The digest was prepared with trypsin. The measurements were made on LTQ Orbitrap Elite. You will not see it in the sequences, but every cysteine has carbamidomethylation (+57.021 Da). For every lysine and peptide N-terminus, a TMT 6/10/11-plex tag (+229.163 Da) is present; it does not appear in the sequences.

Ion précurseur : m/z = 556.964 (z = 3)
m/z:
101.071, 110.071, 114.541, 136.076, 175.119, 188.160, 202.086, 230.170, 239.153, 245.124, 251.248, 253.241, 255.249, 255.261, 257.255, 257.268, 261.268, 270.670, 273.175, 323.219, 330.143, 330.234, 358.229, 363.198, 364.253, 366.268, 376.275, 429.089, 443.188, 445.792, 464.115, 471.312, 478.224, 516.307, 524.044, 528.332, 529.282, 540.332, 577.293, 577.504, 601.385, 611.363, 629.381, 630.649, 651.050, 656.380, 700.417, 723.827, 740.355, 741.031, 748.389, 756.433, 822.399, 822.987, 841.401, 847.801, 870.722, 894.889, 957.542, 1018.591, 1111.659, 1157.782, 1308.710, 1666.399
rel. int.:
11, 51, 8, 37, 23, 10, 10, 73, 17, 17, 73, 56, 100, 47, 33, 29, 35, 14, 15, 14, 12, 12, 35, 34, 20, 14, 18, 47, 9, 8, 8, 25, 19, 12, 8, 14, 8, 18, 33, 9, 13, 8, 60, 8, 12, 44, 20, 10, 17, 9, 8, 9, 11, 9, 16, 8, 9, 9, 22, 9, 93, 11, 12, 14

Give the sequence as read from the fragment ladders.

The 3+ precursor at m/z 556.964 corresponds to a neutral mass of 1667.870 Da.

y series read C-terminus first; origin at water plus a proton (19.018):
y1 175.119: +156.101 = R
y3 363.198: +188.079 = possibly G + M, or S + T
y4 478.224: +115.026 = D
y5 577.293: +99.069 = V
y6 740.355: +163.062 = Y
y7 841.401: +101.046 = T
Remainder from the last y ion to MH+: 827.48 = a stretch of undetermined residues

Stepping through the b ions from the N-terminus, beginning from a proton (1.007):
b1 358.229: +357.222 = Q with the terminal +229.16
b2 471.312: +113.083 = L/I
b4 629.381: +158.069 = possibly A + S, or G + T
b5 700.417: +71.036 = A

Joining the ladders at b 700.417 and y 841.401: 128.07 = Q

Together the steps give QL<158.069>AQTYVD<188.079>R, with each open stretch written as its mass. L = Leu or Ile.

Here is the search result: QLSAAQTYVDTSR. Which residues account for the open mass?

- SA: calculated 158.069, observed 158.069
- TS: calculated 188.080, observed 188.079
Its calculated mass is 1667.868 Da, and the precursor gives 1667.870.

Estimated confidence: 0.99
Fragment annotation: imm(Q) at 101.071; imm(Y) at 136.076; y1 at 175.119; intact tag at 230.170; y2-NH3 at 245.124; a1 at 330.234; b1 at 358.229; y3 at 363.198; b2 at 471.312; y4 at 478.224; b3-H2O at 540.332; y5 at 577.293; a4 at 601.385; b4 at 629.381; b5 at 700.417; y6 at 740.355; y7 at 841.401